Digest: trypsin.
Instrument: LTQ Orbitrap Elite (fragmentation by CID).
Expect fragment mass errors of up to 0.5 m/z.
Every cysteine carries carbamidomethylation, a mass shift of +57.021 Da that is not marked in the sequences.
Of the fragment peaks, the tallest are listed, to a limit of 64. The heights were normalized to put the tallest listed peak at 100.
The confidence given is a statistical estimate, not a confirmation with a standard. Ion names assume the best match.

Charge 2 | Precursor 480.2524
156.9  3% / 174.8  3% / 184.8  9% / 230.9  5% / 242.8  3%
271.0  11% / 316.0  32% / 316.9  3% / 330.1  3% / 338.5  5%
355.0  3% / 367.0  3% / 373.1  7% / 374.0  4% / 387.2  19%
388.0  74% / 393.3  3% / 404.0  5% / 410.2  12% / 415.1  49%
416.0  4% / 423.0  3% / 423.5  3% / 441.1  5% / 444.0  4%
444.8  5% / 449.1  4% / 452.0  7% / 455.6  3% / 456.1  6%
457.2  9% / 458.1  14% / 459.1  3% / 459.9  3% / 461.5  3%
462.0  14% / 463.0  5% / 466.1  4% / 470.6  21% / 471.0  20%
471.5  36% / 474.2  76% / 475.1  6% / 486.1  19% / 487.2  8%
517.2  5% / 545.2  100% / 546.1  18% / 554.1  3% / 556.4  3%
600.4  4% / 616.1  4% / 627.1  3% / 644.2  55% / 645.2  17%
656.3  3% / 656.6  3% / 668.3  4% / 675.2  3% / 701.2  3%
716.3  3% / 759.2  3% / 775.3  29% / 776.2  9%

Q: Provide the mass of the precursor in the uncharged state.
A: 958.490 Da, obtained as 2 × (m/z − 1.00728).

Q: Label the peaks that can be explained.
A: b2 at 184.8, b3 at 316.0, y7(2+) at 388.0, b4 at 415.1, b4 iso1 at 416.0, y4-18 at 456.1, precursor-18(2+) at 471.5, y4 at 474.2, y4 iso1 at 475.1, b5 at 486.1, b5 iso1 at 487.2, y5 at 545.2, y5 iso1 at 546.1, y6 at 644.2, y6 iso1 at 645.2, y7 at 775.3, y7 iso1 at 776.2

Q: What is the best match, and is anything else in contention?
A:
- ALMVAPSDR | firm, 98%

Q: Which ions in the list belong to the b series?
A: b2, b3, b4 and b5.

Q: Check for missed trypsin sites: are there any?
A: None.

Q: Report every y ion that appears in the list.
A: y4, y5, y6 and y7.